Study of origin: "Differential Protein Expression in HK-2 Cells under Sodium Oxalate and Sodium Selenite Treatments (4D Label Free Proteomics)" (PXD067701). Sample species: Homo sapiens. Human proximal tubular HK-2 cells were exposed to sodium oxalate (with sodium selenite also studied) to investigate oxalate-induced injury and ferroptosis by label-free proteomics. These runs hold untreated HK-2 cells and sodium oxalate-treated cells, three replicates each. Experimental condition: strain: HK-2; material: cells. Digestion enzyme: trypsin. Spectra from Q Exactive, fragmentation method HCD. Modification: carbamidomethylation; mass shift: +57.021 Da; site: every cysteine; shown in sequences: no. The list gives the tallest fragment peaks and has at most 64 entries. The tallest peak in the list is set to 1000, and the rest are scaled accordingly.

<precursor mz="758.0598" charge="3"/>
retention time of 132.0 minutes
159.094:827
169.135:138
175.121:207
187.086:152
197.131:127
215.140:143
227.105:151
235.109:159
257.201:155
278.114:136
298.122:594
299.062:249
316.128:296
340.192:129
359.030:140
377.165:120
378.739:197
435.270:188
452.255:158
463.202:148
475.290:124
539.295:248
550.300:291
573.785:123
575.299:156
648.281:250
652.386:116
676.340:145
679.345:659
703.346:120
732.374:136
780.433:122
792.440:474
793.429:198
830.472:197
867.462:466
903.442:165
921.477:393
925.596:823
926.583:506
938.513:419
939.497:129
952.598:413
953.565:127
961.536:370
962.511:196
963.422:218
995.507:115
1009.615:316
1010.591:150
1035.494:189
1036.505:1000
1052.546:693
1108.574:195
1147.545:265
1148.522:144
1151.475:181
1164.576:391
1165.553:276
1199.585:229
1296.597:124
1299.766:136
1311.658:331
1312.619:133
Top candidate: KKPEISFMFQDEIEDFLR - 0.99
PTMs: none
Precursor mass error: +14.5 ppm
Protein: E3 UFM1-protein ligase 1 (UFL1, O94874)
Location: 470-487
Organism: Homo sapiens
Observed mass: 2271.158 Da
Peak annotations:
175.121: y1
435.270: y3
550.300: y4
679.345: y5
792.440: y6
921.477: y7
1036.505: y8
1164.576: y9
1311.658: y10
257.201: b2
830.472: b7
961.536: b8
1108.574: b9
676.340: b11++
903.442: y7-H2O
1147.545: y9-NH3
573.785: y9-H2O++
340.192: PEI internal